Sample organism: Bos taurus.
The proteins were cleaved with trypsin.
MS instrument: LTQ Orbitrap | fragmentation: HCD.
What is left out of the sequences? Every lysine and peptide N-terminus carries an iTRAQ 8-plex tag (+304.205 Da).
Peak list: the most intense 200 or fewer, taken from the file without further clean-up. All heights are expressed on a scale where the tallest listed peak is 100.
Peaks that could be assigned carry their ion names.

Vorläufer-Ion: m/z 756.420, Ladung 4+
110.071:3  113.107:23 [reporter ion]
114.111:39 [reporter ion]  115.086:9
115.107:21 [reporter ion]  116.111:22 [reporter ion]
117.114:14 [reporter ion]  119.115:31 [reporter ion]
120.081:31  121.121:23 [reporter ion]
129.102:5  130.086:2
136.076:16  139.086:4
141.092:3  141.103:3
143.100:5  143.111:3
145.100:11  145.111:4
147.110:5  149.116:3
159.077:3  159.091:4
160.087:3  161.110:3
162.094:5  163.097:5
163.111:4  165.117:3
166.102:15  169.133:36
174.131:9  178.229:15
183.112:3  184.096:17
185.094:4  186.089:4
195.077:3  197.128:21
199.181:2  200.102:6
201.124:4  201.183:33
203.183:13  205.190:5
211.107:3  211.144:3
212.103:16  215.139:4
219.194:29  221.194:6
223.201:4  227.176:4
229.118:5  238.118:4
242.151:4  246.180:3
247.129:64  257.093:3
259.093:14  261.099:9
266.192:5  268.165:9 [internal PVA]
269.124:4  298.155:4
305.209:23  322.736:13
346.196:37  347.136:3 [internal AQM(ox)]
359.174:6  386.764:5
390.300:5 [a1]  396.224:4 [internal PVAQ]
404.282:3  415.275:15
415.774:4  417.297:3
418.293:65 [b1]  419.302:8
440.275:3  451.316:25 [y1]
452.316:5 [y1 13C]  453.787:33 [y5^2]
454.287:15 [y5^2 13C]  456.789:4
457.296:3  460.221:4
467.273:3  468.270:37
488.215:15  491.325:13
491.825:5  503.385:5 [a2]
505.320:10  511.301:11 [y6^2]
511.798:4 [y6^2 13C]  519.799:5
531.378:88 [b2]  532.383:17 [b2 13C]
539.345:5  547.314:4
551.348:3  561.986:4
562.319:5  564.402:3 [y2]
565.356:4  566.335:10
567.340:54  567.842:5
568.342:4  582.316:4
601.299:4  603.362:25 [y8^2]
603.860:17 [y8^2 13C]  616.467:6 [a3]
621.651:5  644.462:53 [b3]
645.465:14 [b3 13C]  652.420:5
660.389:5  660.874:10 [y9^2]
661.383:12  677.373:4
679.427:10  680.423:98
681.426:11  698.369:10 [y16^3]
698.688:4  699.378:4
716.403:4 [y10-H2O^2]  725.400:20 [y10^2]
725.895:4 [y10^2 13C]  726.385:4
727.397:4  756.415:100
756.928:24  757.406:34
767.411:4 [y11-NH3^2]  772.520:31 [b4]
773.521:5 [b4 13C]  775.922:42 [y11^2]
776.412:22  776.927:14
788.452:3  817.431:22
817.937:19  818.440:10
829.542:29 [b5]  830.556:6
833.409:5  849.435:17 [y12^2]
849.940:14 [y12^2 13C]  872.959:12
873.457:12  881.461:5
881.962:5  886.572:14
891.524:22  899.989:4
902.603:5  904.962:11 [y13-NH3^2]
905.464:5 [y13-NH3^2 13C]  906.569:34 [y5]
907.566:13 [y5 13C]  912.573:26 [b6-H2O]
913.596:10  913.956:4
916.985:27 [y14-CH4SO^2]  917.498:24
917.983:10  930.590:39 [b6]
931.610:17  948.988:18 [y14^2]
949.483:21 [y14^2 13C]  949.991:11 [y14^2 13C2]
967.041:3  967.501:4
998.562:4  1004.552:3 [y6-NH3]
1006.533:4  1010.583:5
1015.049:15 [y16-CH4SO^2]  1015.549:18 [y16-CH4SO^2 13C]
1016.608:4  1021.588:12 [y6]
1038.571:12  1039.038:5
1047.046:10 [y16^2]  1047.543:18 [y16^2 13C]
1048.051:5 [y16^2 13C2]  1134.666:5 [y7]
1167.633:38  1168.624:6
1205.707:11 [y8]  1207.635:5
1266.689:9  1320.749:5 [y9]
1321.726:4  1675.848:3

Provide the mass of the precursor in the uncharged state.
It is 3021.651 Da, since (m/z − 1.00728) × 4 gives that value.

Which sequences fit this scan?
ILLQGTPVAQM(ox)TEDAIDGERLK (confidence 99%)